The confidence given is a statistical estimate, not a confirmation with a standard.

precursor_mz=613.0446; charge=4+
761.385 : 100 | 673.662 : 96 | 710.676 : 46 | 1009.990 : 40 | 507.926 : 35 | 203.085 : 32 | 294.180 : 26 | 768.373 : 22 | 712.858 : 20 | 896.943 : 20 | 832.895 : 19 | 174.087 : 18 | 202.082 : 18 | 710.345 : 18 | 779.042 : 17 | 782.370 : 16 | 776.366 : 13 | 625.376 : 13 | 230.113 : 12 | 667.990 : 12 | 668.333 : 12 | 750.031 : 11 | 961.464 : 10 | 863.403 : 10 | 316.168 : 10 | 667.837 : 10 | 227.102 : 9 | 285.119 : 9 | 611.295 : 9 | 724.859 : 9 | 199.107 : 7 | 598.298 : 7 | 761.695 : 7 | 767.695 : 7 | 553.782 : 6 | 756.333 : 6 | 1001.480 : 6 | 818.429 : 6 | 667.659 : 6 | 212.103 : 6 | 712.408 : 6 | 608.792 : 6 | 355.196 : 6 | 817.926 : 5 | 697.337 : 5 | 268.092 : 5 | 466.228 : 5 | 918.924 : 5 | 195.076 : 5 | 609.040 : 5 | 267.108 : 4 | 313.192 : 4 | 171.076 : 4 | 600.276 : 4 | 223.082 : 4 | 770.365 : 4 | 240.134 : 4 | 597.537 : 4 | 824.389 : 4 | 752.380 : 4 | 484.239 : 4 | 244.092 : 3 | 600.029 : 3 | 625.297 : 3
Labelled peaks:
y2	294.180
y4	466.228
y9^2+	553.782
y10^2+	611.295
y11^2+	667.837
y12^2+	724.859
y13^2+	768.373
y14^2+	832.895
y15^2+	896.943
y15^3+	598.298
y16^2+	961.464
y17^2+	1009.990
y17^3+	673.662
y19^3+	750.031
y20^3+	779.042
b2	202.082
y14-NH3^2+	824.389
y17-NH3^2+	1001.480
b3-H2O	285.119
a2	174.087
precursor-NH3^4+	608.792
int. PE-CO	199.107
int. TQ-H2O	212.103
int. PE	227.102
int. TQ	230.113
int. NE	244.092
int. PEK	355.196
int. PEKE	484.239
precursor-NH3^4+ isotope	609.040
y11^2+ isotope	668.333
Shortlist:
1. NSTQPEKESNLDRLNEQGN[+0.9840]FK [95%]
PTMs: deamidation on N19
Theoretical neutral mass: 2448.1517 Da
Precursor error: -1.0 ppm
Explained intensity: 50%
Backbone bonds with an ion: 13 of 20
Organism: Homo sapiens
Precursor neutral mass: 2448.149 Da
Residues whose order the peaks leave open: T3-Q4, R13-Q17, G18-N19, F20-K21

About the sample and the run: Sample origin: Homo sapiens. Sample conditions: strain: HEK293T; material: cells. The digestion used trypsin. Fragmentation = HCD.